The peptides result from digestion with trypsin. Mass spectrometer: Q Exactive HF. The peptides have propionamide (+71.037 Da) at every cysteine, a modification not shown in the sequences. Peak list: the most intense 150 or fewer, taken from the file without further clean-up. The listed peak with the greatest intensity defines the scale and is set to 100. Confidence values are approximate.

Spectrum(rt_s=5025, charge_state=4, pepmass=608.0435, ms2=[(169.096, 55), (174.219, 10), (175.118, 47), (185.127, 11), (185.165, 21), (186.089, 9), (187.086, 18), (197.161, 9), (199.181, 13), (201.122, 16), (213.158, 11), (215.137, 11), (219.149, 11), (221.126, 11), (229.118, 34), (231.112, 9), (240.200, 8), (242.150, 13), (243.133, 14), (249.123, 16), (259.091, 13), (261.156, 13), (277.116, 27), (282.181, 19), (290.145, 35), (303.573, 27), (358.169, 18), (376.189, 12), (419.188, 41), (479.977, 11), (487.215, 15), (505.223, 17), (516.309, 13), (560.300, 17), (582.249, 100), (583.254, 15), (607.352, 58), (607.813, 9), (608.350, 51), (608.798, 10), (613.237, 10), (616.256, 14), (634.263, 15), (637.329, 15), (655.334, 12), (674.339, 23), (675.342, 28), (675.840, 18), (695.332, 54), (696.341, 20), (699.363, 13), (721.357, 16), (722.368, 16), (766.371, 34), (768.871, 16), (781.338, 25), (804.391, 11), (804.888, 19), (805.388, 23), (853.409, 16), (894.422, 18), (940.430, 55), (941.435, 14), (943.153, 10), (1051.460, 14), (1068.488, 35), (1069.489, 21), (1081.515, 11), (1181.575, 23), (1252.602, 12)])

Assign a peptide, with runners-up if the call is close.
EFVEEFIWPAIQSSALYEDR
How sure: 90%
Close rivals: none close

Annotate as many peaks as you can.
ion	m/z
y(1)	175.12
y(2)	290.15
y(3)	419.19
y(4)	582.25
y(5)	695.33
y(6)	766.37
y(7)	853.41
y(8)	940.43
y(9)	1068.49
y(10)	1181.58
y(11)	1252.60
y(12)^2	675.34
b(2)	277.12
b(3)	376.19
b(4)	505.22
b(5)	634.26
b(6)	781.34
b(7)	894.42
y(9)-17	1051.46
b(3)-18	358.17
b(4)-18	487.22
b(5)-18	616.26
a(2)	249.12
PA internal	169.10
AI internal	185.13
VE-28 internal	201.12
VE internal	229.12
IQ internal	242.15
EE internal	259.09
PAI internal	282.18
y(4) iso1	583.25
y(12)^2 iso1	675.84
y(5) iso1	696.34
y(8) iso1	941.44
y(9) iso1	1069.49

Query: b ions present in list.
b2, b3, b4, b5, b6 and b7.

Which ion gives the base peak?
The annotation at m/z 582.249 is y(4), which stands for the last 4 residues (YEDR), charge 1+.